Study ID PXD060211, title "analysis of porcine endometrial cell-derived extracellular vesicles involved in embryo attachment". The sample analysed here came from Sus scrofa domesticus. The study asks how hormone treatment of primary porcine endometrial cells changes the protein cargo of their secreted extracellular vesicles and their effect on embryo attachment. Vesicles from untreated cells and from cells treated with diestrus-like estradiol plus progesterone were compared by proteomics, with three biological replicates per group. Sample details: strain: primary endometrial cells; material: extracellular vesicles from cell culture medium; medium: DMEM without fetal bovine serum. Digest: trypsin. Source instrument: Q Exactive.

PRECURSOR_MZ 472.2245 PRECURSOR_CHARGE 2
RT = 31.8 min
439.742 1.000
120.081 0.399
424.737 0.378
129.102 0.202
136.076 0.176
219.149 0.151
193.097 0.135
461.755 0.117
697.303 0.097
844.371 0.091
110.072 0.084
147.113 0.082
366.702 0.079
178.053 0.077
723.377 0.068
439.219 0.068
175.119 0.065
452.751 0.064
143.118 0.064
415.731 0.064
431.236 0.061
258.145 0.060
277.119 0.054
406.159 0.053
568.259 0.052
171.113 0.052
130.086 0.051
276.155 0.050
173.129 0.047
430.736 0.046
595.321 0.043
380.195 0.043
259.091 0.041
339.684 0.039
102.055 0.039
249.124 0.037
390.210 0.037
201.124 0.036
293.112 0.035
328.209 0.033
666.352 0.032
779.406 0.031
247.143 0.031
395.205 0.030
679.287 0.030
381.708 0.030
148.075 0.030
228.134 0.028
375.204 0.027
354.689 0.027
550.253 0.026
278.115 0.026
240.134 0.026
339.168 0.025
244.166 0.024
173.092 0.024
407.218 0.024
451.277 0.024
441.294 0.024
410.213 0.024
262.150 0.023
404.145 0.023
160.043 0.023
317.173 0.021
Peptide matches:
  VFEEYEK [0.99]
Chemical formula: C44H62N8O15
Calculated monoisotopic mass: 942.4335 Da
Explained intensity: 33%
Bond coverage: 6 of 6
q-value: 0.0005
Source protein: Annexin (ANXA8, A0A8D1VJG8)
Observed mass: 942.434 Da
Fragment assignments: 102.055 [Imm-E], 120.081 [Imm-F], 129.102 [y1-H2O], 130.086 [y1-NH3], 136.076 [Imm-Y], 147.113 [y1], 219.149 [a2], 247.143 [b2], 258.145 [y2-H2O], 276.155 [y2], 406.159 [int. FEE], 439.219 [y3], 550.253 [y4-H2O], 568.259 [y4], 679.287 [y5-H2O], 697.303 [y5], 844.371 [y6]